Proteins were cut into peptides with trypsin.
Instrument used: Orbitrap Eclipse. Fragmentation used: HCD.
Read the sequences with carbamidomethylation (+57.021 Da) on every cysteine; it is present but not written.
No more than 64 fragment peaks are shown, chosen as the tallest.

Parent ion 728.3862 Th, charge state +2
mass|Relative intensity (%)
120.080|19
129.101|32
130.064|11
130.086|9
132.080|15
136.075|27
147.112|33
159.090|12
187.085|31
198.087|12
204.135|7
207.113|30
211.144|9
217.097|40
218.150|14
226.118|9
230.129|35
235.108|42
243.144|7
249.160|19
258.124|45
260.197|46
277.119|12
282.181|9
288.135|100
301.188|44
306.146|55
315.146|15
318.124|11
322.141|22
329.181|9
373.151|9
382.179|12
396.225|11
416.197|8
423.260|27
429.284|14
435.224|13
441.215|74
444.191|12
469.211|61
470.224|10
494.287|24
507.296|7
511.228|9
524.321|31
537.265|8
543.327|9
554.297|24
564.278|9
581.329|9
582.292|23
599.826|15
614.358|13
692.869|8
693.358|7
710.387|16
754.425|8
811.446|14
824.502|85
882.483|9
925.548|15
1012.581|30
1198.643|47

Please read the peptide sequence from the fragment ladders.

In neutral form, the 2+ precursor at m/z 728.3862 has a mass of 1454.758 Da.

y ions in order from the C-terminus, measured from water plus a proton (19.018):
y1 147.112: +128.094 = K
y2 204.135: +57.023 = G
y3 301.188: +97.053 = P
y4 429.284: +128.096 = K
y5 543.327: +114.043 = N
y6 614.358: +71.031 = A
y8 824.502: +210.144 = a mass that would fit L/I + P
y9 925.548: +101.046 = T
y10 1012.581: +87.033 = S
y(n) 1198.643: +186.062 = a mass that would fit W, or A + D, or E + G
Subtract the last y ion from the whole peptide (MH+): 257.12 = a mass that would fit A + W, or E + K

b-ion ladder, read starting at the N-terminus, from a single proton (1.007):
b2 258.124: +257.117 = a mass that would fit A + W, or E + Q
b3 315.146: +57.022 = G
b4 444.191: +129.045 = E

Reading, N- to C-terminus: [257.117 Da]GEST[210.144 Da]ANKPGK (unresolved stretches are given as masses).

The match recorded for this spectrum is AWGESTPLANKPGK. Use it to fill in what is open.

257.117 = AW (calculated 257.116)
210.144 = PL (calculated 210.137)
The peptide's calculated mass is 1454.752 Da.

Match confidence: firm, 99%
Peak identities:
- 129.10: y_1-H2O
- 130.09: y_1-NH3
- 147.11: y_1
- 159.09: immonium W
- 204.14: y_2
- 230.13: a_2
- 258.12: b_2
- 282.18: int(PLA)
- 301.19: y_3
- 315.15: b_3
- 373.15: int(WGE)
- 396.23: int(PLAN)
- 416.20: a_4
- 429.28: y_4
- 444.19: b_4
- 524.32: int(PLANK)
- 543.33: y_5
- 599.83: y_12++
- 614.36: y_6
- 692.87: y_13++
- 824.50: y_8
- 925.55: y_9
- 1012.58: y_10
- 1198.64: y_12